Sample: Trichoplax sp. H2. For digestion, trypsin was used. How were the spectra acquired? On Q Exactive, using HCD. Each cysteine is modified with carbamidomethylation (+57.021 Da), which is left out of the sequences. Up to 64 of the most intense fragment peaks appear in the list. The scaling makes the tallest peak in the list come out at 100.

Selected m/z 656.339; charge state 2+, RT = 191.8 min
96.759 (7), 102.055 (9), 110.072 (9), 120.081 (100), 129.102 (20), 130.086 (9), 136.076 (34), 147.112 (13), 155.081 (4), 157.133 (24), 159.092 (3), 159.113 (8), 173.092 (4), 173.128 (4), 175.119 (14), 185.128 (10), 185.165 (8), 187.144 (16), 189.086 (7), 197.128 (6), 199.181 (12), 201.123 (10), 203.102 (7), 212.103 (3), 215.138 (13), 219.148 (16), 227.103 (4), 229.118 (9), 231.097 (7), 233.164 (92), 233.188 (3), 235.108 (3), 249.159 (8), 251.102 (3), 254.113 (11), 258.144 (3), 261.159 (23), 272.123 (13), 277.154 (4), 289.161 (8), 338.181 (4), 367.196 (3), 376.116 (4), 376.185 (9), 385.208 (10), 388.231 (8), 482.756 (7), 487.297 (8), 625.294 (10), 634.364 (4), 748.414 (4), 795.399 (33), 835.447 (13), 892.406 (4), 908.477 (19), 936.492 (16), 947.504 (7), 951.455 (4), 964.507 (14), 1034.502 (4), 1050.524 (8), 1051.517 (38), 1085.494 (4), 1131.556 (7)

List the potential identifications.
{"FIDTSNFVVNR": "99%"}

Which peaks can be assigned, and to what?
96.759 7 ?
102.055 9 ?
110.072 9 ?
120.081 100 imm. F
129.102 20 ?
130.086 9 ?
136.076 34 ?
147.112 13 ?
155.081 4 ?
157.133 24 ?
159.092 3 ?
159.113 8 ?
173.092 4 ?
173.128 4 ?
175.119 14 y1
185.128 10 ?
185.165 8 ?
187.144 16 ?
189.086 7 internal TS
197.128 6 ?
199.181 12 ?
201.123 10 internal ID-CO
203.102 7 ?
212.103 3 ?
215.138 13 ?
219.148 16 ?
227.103 4 ?
229.118 9 internal ID
231.097 7 ?
233.164 92 a2
233.188 3 ?
235.108 3 ?
249.159 8 ?
251.102 3 ?
254.113 11 ?
258.144 3 ?
261.159 23 b2
272.123 13 ?
277.154 4 ?
289.161 8 y2
338.181 4 ?
367.196 3 ?
376.116 4 ?
376.185 9 b3
385.208 10 ?
388.231 8 y3
482.756 7 ?
487.297 8 y4
625.294 10 ?
634.364 4 y5
748.414 4 y6
795.399 33 ?
835.447 13 y7
892.406 4 ?
908.477 19 ?
936.492 16 y8
947.504 7 ?
951.455 4 ?
964.507 14 ?
1034.502 4 y9-NH3
1050.524 8 ?
1051.517 38 y9
1085.494 4 ?
1131.556 7 ?